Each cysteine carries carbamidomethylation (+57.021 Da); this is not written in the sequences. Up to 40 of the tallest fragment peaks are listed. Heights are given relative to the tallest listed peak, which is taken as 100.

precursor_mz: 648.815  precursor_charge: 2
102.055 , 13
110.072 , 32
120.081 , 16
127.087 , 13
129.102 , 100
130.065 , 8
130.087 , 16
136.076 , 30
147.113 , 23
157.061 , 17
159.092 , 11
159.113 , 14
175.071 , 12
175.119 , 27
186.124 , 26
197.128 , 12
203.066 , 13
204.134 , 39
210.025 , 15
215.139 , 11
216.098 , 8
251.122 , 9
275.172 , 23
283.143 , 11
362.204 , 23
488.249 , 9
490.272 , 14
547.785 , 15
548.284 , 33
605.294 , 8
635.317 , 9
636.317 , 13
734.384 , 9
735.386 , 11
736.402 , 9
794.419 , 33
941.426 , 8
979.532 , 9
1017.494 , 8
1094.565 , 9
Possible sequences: {"SDN[Deamidated]GKFVWSAGK": 0.99}
Modified residues: deamidation on N3
Formula: C58H85N15O19
Theoretical neutral mass: 1295.6146 Da
Intensity explained: 60%
Cleavages seen: 9 of 11
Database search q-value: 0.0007
Source protein: Calreticulin (DPMN_030533, A0A9D4RI67)
Position in protein: 45-56
Species: Dreissena polymorpha
Residues the ladder does not order: G4-K5, F6-V7
Peak assignments:
- y(1)-H2O+, 129.102
- y(2)+, 204.134
- y(7)+, 794.419
- y(5)+, 548.284
- y(2)-H2O+, 186.124
- y(4)+, 362.204
- y(1)+, 147.113
- y(3)+, 275.172
- F immonium, 120.081
- y(1)-NH3+, 130.087
- y(10)++, 547.785
- y(9)++, 490.272
- b(2)+, 203.066
- a(2)+, 175.071
- W immonium, 159.092
- y(10)+, 1094.565
- y(9)+, 979.532
- int. SAG, 216.098
- y(11)++, 605.294

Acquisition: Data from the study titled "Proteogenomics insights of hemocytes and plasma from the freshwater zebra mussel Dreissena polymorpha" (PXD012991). Species of origin: Dreissena polymorpha. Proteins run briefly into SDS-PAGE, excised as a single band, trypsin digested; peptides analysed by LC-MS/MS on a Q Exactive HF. For digestion, trypsin was used.